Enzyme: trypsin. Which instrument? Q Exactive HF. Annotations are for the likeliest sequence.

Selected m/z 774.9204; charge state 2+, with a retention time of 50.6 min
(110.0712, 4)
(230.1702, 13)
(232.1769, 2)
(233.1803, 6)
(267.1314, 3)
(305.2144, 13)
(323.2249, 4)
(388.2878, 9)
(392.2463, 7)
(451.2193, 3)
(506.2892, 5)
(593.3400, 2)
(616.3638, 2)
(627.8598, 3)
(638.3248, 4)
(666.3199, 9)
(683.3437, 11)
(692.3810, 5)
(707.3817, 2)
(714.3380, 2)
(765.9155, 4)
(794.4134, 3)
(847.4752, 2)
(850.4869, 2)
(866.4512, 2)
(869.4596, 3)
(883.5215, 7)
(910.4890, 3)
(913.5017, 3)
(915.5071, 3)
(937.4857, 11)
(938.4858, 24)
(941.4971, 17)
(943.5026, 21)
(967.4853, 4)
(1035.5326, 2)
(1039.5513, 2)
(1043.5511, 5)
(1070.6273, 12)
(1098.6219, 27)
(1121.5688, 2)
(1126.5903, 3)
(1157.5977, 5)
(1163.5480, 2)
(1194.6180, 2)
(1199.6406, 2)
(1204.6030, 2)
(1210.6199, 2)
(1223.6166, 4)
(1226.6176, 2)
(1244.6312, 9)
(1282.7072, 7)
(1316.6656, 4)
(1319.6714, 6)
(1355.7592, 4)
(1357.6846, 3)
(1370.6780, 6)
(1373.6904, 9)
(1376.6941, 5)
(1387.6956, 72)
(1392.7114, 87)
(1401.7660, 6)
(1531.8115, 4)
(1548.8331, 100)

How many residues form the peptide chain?
8 residues long.

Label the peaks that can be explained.
267.1314 [y2], 305.2144 [tag ion], 392.2463 [b1], 451.2193 [y4], 506.2892 [b2], 638.3248 [a3], 666.3199 [b3], 692.3810 [b7++], 765.9155 [precursor-H2O++], 883.5215 [y5], 1043.5511 [y6], 1070.6273 [a4], 1098.6219 [b4], 1157.5977 [y7], 1282.7072 [b6], 1548.8331 [precursor]

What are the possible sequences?
[TMTpro]-SNC[Carbamidomethyl]K[TMTpro]PSTF (prob. 99%)